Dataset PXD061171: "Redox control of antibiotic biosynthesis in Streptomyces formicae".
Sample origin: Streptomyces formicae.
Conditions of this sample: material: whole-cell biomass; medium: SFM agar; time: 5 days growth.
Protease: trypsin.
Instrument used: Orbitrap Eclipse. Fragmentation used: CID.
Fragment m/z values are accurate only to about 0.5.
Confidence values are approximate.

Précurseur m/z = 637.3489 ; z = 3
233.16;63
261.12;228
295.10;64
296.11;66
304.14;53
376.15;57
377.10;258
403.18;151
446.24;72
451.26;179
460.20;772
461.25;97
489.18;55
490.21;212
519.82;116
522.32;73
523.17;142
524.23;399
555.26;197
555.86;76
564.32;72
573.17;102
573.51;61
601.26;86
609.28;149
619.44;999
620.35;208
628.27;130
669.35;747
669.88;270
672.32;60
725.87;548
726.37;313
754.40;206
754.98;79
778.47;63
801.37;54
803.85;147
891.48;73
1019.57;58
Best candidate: (+304.21)-ALC(+57.02)EIFAEVLGVER
Assignment confidence: near certain, 99%
Could also be: none
Elemental formula: C79[13C]7H141N19[15N]2O25S; Precursor mass error: -2.9 ppm; Order taken from the database: C3-E4, E13-R14
Marked peaks: 304.14 (y2) | 376.15 (b1) | 403.18 (y3) | 460.20 (y4) | 489.18 (b2) | 519.82 (b6++) | 555.26 (b7++ or y5-H2O) | 573.17 (y5) | 619.44 (b8++) | 669.35 (b9++) | 672.32 (y6) | 725.87 (b10++) | 754.40 (b11++) | 778.47 (b4) | 801.37 (y7) | 803.85 (b12++) | 891.48 (b5) | 1019.57 (y9)